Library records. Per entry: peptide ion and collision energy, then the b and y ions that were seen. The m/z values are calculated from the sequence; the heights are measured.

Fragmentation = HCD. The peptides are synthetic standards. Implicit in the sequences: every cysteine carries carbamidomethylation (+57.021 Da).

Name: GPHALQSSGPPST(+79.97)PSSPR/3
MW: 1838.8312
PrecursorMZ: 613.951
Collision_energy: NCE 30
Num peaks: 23
155.081 25 b2
175.119 11 y1
272.148 10 y5^2
272.172 11 y2
292.140 8 b3
359.204 11 y3
363.178 12 b4
418.206 7 b9^2
446.236 13 y4
454.697 9 y8^2
466.733 9 b10^2
476.262 14 b5
503.224 100 y9^2
515.259 5 b11^2
531.734 12 y10^2
543.289 89 y5
604.320 22 b6
691.352 13 b7
778.384 16 b8
811.335 11 y7
835.406 87 b9
908.387 61 y8
1005.440 7 y9

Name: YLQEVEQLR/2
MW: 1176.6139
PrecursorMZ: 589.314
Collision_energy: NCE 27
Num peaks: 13
175.119 13 y1
277.155 35 b2
288.203 15 y2
405.213 16 b3
416.262 15 y3
451.241 22 y7^2
507.783 12 y8^2
534.256 9 b4
545.304 36 y4
644.373 37 y5
773.415 76 y6
901.474 100 y7
1014.558 13 y8

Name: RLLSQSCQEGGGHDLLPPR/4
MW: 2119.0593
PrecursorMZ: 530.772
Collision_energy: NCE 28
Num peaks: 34
175.119 7 y1
185.116 1 y3^2
235.658 1 b4^2
270.192 5 b2
272.172 5 y2
299.687 4 b5^2
343.203 17 b6^2
369.224 100 y3
383.277 35 b3
423.219 2 b7^2
424.243 6 y7^2
452.754 2 y8^2
470.309 24 b4
479.230 11 y13^3
481.264 6 y9^2
482.309 15 y4
508.240 4 y14^3
509.775 73 y10^2
551.769 5 b9^2
574.296 64 y11^2
595.393 13 y5
598.367 55 b5
638.326 25 y12^2
655.327 6 y18^3
685.399 34 b6
710.420 16 y6
718.341 17 y13^2
761.857 19 y14^2
763.344 2 b14^2
845.430 13 b7
847.478 4 y7
973.488 2 b8
1018.543 7 y10
1147.585 2 y11

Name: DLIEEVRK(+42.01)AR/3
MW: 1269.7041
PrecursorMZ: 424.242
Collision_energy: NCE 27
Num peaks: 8
175.119 1 y1
229.118 7 b2
336.219 6 y5^2
400.741 5 y6^2
465.262 38 y7^2
513.285 1 b8^2
521.804 100 y8^2
578.346 1 y9^2

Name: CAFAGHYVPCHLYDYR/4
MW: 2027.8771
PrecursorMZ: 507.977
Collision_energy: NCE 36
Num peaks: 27
175.119 10 y1
232.075 8 b2
308.640 2 y4^2
322.634 3 b6^2
338.182 100 y2
379.143 4 b3
404.166 2 b7^2
433.711 5 y6^2
453.209 7 y3
508.235 9 y11^3
513.727 5 y7^2
527.242 2 y12^3
550.921 3 y13^3
562.253 18 y8^2
611.787 3 y9^2
616.273 29 y4
644.261 4 b6
693.319 2 y10^2
729.357 25 y5
807.324 2 b7
866.416 14 y6
906.393 4 b8
1003.445 2 b9
1026.446 5 y7
1123.499 17 y8
1222.567 2 y9
1385.631 2 y10

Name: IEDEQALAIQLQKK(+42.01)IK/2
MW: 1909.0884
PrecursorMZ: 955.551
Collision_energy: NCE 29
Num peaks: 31
147.113 12 y1
243.134 12 b2
260.197 11 y2
358.161 19 b3
430.302 25 y3
487.203 12 b4
556.364 2 y9^2
558.397 23 y4
612.906 8 y10^2
615.262 14 b5
648.424 8 y11^2
686.299 50 b6
686.456 21 y5
712.453 16 y12^2
776.975 24 y13^2
799.383 17 b7
799.540 28 y6
825.957 13 b14^2
834.488 41 y14^2
870.420 27 b8
899.009 17 y15^2
927.599 55 y7
983.504 11 b9
1040.683 68 y8
1111.720 100 y9
1224.804 58 y10
1295.841 49 y11
1423.900 12 y12
1650.906 7 b14
1667.969 3 y14
1763.990 2 b15

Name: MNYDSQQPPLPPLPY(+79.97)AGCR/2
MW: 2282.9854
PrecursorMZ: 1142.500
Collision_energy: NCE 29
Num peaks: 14
175.119 3 y1
246.091 5 b2
524.181 4 b4
555.744 4 y9^2
709.339 29 y12^2
739.272 5 b6
803.291 29 y6
867.330 20 b7
916.375 4 y7
1110.480 100 y9
1174.520 16 b10
1223.564 5 y10
1320.617 6 y11
1417.670 57 y12

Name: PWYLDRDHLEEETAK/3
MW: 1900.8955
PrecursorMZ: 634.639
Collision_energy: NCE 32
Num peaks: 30
147.113 38 y1
218.150 13 y2
284.139 43 b2
319.198 13 y3
447.203 7 b3
448.240 8 y4
473.725 3 b7^2
478.738 2 y8^2
542.254 11 b8^2
560.287 2 b4
577.283 10 y5
598.796 5 b9^2
614.302 12 y10^2
663.317 16 b10^2
671.815 7 y11^2
706.325 12 y6
727.839 12 b11^2
728.357 32 y12^2
792.360 10 b12^2
809.889 100 y13^2
819.409 8 y7
842.884 4 b13^2
878.402 2 b14^2
902.929 63 y14^2
946.442 4 b7
956.468 7 y8
1071.495 3 y9
1083.501 5 b8
1196.585 2 b9
1227.596 2 y10

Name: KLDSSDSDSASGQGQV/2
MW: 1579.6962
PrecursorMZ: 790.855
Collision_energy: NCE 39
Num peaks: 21
118.086 24 y1
242.186 29 b2
246.145 47 y2
303.166 37 y3
357.213 71 b3
424.685 3 b8^2
444.245 34 b4
468.201 21 b9^2
503.720 3 b10^2
531.277 24 b5
547.236 13 b11^2
575.747 3 b12^2
646.304 87 b6
668.287 13 b14^2
733.348 32 y8
848.374 100 y9
935.395 68 b9
1006.432 79 b10
1093.464 34 b11
1150.486 21 b12
1278.544 11 b13

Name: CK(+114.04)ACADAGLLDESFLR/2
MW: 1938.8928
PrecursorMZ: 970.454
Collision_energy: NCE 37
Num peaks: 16
175.119 48 y1
288.203 10 y2
403.176 24 b2
435.271 11 y3
474.213 44 b3
522.303 39 y4
651.346 100 y5
766.373 25 y6
879.457 21 y7
992.541 10 y8
1049.563 44 y9
1120.600 92 y10
1235.627 35 y11
1306.664 36 y12
1466.694 57 y13
1537.732 64 y14

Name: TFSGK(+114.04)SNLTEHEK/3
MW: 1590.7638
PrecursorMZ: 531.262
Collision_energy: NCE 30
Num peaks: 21
147.113 4 y1
207.111 1 y3^2
249.123 22 b2
276.155 6 y2
322.156 2 y5^2
336.155 2 b3
378.698 2 y6^2
413.214 11 y3
475.241 1 b8^2
479.235 2 y8^2
542.257 10 y4
600.304 13 y9^2
628.815 15 y10^2
635.315 4 b5
643.305 29 y5
672.331 100 y11^2
745.865 12 y12^2
756.389 11 y6
836.390 1 b7
870.432 8 y7
957.464 24 y8

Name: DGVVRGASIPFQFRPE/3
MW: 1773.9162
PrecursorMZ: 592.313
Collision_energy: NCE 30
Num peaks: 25
148.060 11 y1
173.056 1 b2
245.113 16 y2
272.124 4 b3
328.180 1 b7^2
338.674 2 y5^2
371.696 4 b8^2
401.214 6 y3
412.208 2 y6^2
428.238 2 b9^2
460.735 100 y7^2
476.764 5 b10^2
517.277 2 y8^2
527.294 3 b5
548.283 41 y4
550.298 1 b11^2
655.352 4 b7
676.341 68 y5
742.384 56 b8
752.407 7 y13^2
765.912 5 b14^2
823.410 47 y6
855.468 99 b9
920.462 68 y7
1099.589 4 b11

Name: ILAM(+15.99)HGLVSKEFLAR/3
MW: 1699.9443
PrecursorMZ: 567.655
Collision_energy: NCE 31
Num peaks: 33
175.119 19 y1
227.175 34 b2
246.156 8 y2
298.213 8 b3
318.179 2 y5^2
320.168 2 b6^2
359.240 7 y3
382.227 4 y6^2
425.743 10 y7^2
426.244 5 b8^2
445.248 3 b4
475.277 5 y8^2
506.309 25 y4
533.807 2 b10^2
560.330 15 y10^2
582.307 2 b5
598.329 5 b11^2
628.859 59 y11^2
635.351 36 y5
639.328 6 b6
671.863 2 b12^2
737.895 100 y13^2
752.412 11 b7
763.446 16 y6
763.924 2 b14^2
794.437 34 y14^2
850.478 27 y7
851.481 17 b8
938.513 3 b9
949.547 12 y8
1062.631 4 y9
1119.652 11 y10
1256.711 2 y11